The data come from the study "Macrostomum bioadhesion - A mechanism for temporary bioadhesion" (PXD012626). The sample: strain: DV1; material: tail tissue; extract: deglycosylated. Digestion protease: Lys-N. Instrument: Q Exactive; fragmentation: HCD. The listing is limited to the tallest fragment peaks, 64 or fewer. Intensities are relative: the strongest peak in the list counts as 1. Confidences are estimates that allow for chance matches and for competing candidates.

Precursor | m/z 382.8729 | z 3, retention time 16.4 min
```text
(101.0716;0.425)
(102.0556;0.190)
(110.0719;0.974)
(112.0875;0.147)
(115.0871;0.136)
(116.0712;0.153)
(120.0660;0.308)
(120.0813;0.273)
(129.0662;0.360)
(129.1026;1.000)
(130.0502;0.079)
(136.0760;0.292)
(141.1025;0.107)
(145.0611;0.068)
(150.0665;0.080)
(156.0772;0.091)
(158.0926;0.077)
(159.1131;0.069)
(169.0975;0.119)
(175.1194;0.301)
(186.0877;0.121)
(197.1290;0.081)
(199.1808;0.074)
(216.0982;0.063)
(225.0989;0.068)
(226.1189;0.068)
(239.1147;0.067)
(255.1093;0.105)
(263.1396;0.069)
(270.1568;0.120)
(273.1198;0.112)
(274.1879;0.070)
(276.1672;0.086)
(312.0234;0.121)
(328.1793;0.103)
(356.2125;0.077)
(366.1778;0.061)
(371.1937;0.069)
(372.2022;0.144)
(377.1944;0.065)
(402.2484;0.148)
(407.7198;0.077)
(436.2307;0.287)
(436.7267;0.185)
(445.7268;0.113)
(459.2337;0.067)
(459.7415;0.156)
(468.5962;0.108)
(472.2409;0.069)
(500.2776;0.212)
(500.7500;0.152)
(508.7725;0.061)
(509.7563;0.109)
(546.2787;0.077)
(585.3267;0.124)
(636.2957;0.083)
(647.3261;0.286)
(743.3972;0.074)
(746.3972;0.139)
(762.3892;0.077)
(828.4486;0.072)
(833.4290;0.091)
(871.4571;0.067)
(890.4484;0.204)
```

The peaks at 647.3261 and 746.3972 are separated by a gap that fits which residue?
Delta = 99.0711; match: valine (V) (residue mass 99.0684).

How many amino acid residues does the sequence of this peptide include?
11 residues.

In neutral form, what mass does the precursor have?
First m/z − 1.00728, then × 3: 1145.597 Da.

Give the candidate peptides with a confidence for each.
KGAGSVFRSHT
Match probability: 0.99

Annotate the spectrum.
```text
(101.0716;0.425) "?"
(102.0556;0.190) "y1-H2O"
(110.0719;0.974) "imm. H"
(112.0875;0.147) "imm. R-NH3"
(115.0871;0.136) "?"
(116.0712;0.153) "?"
(120.0660;0.308) "y1"
(120.0813;0.273) "imm. F"
(129.0662;0.360) "y2++"
(129.1026;1.000) "?"
(130.0502;0.079) "?"
(136.0760;0.292) "?"
(141.1025;0.107) "?"
(145.0611;0.068) "?"
(150.0665;0.080) "?"
(156.0772;0.091) "?"
(158.0926;0.077) "?"
(159.1131;0.069) "?"
(169.0975;0.119) "b2-NH3"
(175.1194;0.301) "?"
(186.0877;0.121) "internal GAG"
(197.1290;0.081) "?"
(199.1808;0.074) "?"
(216.0982;0.063) "internal AGS"
(225.0989;0.068) "?"
(226.1189;0.068) "?"
(239.1147;0.067) "y2-H2O"
(255.1093;0.105) "?"
(263.1396;0.069) "?"
(270.1568;0.120) "?"
(273.1198;0.112) "internal GAGS"
(274.1879;0.070) "?"
(276.1672;0.086) "?"
(312.0234;0.121) "?"
(328.1793;0.103) "?"
(356.2125;0.077) "?"
(366.1778;0.061) "?"
(371.1937;0.069) "?"
(372.2022;0.144) "?"
(377.1944;0.065) "p-NH3+++"
(402.2484;0.148) "?"
(407.7198;0.077) "?"
(436.2307;0.287) "?"
(436.7267;0.185) "y8-H2O++"
(445.7268;0.113) "y8++"
(459.2337;0.067) "?"
(459.7415;0.156) "?"
(468.5962;0.108) "?"
(472.2409;0.069) "y9-H2O++"
(500.2776;0.212) "b6"
(500.7500;0.152) "y10-H2O++"
(508.7725;0.061) "?"
(509.7563;0.109) "y10++"
(546.2787;0.077) "?"
(585.3267;0.124) "?"
(636.2957;0.083) "?"
(647.3261;0.286) "y5"
(743.3972;0.074) "?"
(746.3972;0.139) "y6"
(762.3892;0.077) "?"
(828.4486;0.072) "?"
(833.4290;0.091) "y7"
(871.4571;0.067) "?"
(890.4484;0.204) "y8"
```

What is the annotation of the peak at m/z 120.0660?
Ion y1 is the peak at m/z 120.0660: the last residue (T), charge 1+.

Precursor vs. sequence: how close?
Referenced to the computed m/z of 382.8720, the error is +2.4 ppm.

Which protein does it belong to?
Large ribosomal subunit protein uL2 (A0A1I8FSX4), residues 10 to 20 (not unique: other genes encoding it, 5).